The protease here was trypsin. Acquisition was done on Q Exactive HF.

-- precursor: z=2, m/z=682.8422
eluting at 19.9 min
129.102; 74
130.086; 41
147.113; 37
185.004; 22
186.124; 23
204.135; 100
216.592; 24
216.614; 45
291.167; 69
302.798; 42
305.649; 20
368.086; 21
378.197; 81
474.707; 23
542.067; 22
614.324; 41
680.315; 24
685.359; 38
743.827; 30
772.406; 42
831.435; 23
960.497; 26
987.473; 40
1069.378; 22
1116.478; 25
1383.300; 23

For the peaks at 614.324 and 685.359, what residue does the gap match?
The gap amounts to 71.035; the matching residue is alanine (A) at residue mass 71.037.

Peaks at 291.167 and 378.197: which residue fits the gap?
The spacing comes out at 87.030. That corresponds to serine (S), residue mass 87.032.

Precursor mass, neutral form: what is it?
Take the m/z, subtract 1.00728, multiply what remains by 2, and you get 1363.670 Da.

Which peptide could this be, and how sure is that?
RAVASEASSQSSGK (very high)

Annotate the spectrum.
129.102: y1-H2O
130.086: y1-NH3
147.113: y1
186.124: y2-H2O
204.135: y2
291.167: y3
378.197: y4
614.324: b6
680.315: y7
685.359: b7
772.406: b8
987.473: b10